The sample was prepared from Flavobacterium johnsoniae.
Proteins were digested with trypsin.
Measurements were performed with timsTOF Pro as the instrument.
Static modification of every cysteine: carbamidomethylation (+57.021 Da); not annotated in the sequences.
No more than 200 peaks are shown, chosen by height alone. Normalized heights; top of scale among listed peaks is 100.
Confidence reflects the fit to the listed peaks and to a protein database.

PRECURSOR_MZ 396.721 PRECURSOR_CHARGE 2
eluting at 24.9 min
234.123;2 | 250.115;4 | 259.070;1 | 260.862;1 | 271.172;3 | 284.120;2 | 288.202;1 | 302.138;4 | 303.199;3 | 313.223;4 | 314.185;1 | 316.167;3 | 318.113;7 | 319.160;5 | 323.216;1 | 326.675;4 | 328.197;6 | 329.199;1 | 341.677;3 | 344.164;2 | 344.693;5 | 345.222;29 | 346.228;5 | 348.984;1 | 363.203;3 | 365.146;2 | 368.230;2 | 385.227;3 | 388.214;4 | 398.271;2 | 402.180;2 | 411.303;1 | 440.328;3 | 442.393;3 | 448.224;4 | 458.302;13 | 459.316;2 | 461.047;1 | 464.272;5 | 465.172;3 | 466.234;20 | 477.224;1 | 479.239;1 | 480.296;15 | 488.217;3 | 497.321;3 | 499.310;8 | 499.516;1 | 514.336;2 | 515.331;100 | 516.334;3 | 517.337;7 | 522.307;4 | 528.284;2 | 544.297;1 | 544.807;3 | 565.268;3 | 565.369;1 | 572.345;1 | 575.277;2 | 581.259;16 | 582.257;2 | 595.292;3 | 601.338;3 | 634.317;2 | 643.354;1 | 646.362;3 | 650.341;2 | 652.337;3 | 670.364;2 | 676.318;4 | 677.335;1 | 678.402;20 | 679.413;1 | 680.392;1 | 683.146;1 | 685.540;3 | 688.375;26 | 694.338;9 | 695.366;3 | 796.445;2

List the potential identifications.
NYGLGIR (prob. 0.99)

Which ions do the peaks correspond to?
515.33 = y5; 345.22 = y3; 678.40 = y6; 458.30 = y4; 318.11 = b3-NH3; 328.20 = y3-NH3; 346.23 = y3 iso1; 250.12 = a2; 388.21 = parent-NH3++; 448.22 = b4; 516.33 = y5 iso1; 488.22 = b5-NH3; 271.17 = y2-NH3; 329.20 = y3-NH3 iso1; 288.20 = y2

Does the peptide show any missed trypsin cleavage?
The peptide contains none.

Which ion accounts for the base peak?
The identity of the m/z 515.331 peak is y5: the last 5 residues (GLGIR), charge 1+.